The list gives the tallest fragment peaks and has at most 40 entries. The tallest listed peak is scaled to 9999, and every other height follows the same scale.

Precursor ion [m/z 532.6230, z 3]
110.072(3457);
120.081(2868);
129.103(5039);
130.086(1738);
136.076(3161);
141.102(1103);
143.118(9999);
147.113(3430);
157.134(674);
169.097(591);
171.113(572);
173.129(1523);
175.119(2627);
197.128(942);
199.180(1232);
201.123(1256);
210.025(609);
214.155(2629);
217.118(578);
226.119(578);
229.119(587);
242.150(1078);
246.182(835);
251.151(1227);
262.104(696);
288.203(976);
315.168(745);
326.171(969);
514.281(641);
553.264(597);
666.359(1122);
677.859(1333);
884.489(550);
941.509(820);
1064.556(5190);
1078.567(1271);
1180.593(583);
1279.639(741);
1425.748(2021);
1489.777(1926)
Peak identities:
y1	147.113
y2	246.182
y3 2+	173.129
y8	941.509
y9	1078.567
y11 2+	677.859
y12	1425.748
b1	171.113
b2	242.150
y1-H2O	129.103
y1-NH3	130.086
a1	143.118
a2	214.155
int EV-CO	201.123
int EV	229.119
int LH	251.151
imm. H	110.072
imm. Y	136.076
Leading candidate: (+57.02)-LAYLHSHKDEVVK
Chance of being right: 85%
Also possible: none of these, 15%
PTMs: carbamidomethylation on the N-terminus
Molecular formula: C72H114N20O21
Monoisotopic mass: 1594.8467 Da
Precursor mass error: +0.3 ppm
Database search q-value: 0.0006
Protein match: Ras GTPase-activating-like protein IQGAP1 (Iqgap1, Q9JKF1)
Position in protein: 799-811
Species: Mus musculus
Neutral mass: 1594.847 Da
Stretches of unproven order: Y3-L4, S6-E10

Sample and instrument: The sample derives from Mus musculus. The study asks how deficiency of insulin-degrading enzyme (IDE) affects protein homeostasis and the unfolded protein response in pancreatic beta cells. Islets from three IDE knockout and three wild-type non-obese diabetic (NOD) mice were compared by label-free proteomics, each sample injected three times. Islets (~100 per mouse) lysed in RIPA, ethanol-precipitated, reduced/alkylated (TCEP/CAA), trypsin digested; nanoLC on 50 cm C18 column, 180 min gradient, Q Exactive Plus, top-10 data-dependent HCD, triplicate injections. Experimental condition: strain: NOD; material: pancreatic islets. Protein cleavage by trypsin. Processing: isotope clusters collapsed and converted to charge 1; other peaks left as measured.